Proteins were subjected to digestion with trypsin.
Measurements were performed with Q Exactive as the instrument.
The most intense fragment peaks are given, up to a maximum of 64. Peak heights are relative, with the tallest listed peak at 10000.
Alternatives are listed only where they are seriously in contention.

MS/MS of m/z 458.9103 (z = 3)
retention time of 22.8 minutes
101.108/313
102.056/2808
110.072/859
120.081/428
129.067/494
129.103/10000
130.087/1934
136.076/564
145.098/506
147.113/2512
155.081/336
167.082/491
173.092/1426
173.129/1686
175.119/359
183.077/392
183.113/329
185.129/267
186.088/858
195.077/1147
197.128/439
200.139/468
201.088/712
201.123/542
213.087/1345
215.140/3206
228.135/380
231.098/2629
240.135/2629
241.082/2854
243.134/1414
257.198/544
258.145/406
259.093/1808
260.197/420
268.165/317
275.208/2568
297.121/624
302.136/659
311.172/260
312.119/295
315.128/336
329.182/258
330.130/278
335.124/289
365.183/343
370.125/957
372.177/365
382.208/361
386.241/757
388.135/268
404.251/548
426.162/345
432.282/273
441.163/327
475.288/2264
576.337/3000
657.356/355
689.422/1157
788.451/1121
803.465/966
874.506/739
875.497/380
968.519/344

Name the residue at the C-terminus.
That is lysine (K).

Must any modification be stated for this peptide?
Nope.

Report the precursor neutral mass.
Computed: 1373.709 Da. Method: (m/z − 1.00728) × 3.

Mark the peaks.
y1	147.113
y2	275.208
y3	404.251
y4	475.288
y5	576.337
y6	689.422
y7	803.465
y8	874.506
b2	243.134
b3	372.177
y1-H2O	129.103
y1-NH3	130.087
y2-H2O	257.198
y3-H2O	386.241
a2	215.140
internal EAN-H2O	297.121
internal TAE	302.136
internal NLT-H2O	311.172
internal EEA-H2O	312.119
internal EAN	315.128
internal NLT	329.182
internal EEA	330.130
internal EEE-H2O	370.125
internal EEE	388.135
imm K	101.108
imm E	102.056

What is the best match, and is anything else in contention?
IEEEANLTAEKK
Estimated probability: 0.99